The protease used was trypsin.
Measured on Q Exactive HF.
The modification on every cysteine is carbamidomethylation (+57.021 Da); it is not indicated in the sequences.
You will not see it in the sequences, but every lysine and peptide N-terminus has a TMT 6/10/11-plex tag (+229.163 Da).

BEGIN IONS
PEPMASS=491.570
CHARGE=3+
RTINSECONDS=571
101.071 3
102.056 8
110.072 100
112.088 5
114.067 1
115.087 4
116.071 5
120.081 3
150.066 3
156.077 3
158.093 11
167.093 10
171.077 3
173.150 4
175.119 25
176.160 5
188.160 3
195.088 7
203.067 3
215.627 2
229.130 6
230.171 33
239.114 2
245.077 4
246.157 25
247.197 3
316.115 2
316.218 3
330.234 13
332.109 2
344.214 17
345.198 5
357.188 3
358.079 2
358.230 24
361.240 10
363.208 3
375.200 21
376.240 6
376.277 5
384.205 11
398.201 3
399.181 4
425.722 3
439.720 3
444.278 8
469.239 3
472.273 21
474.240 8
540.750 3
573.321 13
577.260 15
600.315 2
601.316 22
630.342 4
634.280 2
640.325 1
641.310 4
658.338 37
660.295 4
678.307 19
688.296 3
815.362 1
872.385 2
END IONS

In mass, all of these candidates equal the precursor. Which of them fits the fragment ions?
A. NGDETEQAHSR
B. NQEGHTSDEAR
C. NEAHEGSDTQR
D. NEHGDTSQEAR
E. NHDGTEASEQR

B. Matched b and y ions per candidate: 2 for A, 12 for B, 2 for C, 4 for D and 2 for E.

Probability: 99%
Fragment assignments: 110.072 imm. H, 658.338 b4, 230.171 cleaved tag, 246.157 y2, 175.119 y1, 601.316 b3, 472.273 b2, 375.200 y3, 678.307 y6, 344.214 b1, 577.260 y5, 573.321 a3, 158.093 y1-NH3, 167.093 int(GH-CO), 444.278 a2, 102.056 imm. E, 195.088 int(GH), 229.130 y2-NH3, 112.088 imm. R-NH3, 245.077 int(DE), 660.295 y6-H2O, 399.181 y7-H2O^2, 630.342 a4, 641.310 b4-NH3, 101.071 imm. Q, 316.218 a1, 540.750 b8-H2O^2, 439.720 b6-H2O^2, 203.067 int(SD), 398.201 b5^2, 357.188 y3-H2O, 332.109 int(SDE), 239.114 int(HT), 316.115 int(DEA), 872.385 y8, 640.325 b4-H2O, 815.362 y7